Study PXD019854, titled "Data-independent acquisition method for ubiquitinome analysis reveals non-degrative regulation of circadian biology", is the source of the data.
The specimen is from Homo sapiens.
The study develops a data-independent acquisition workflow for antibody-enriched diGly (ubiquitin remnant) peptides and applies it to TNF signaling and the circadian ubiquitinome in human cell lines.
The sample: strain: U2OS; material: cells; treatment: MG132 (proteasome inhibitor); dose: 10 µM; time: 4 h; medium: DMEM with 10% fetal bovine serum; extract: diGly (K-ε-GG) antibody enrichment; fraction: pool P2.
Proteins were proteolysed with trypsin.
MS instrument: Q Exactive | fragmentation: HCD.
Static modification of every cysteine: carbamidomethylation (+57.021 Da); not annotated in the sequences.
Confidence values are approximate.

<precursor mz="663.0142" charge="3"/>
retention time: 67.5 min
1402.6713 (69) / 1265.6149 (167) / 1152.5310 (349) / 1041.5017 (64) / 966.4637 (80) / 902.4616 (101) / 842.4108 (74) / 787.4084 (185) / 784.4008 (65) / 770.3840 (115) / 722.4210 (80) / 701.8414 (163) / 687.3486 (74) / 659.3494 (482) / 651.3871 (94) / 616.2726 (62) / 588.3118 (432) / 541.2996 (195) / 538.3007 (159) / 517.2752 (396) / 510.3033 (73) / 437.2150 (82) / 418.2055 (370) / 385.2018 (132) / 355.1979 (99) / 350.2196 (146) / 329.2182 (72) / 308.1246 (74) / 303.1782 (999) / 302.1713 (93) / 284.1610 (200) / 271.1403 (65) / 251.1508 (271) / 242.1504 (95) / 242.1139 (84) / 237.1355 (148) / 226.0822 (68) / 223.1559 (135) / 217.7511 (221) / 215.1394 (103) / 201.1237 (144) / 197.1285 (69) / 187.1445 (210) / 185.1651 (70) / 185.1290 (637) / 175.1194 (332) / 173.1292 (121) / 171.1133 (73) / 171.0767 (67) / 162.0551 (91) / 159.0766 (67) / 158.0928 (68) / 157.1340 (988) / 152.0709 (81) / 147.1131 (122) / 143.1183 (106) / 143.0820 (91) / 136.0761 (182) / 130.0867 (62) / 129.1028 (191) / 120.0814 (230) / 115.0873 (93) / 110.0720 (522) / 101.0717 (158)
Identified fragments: no ion series assigned
Match: unassigned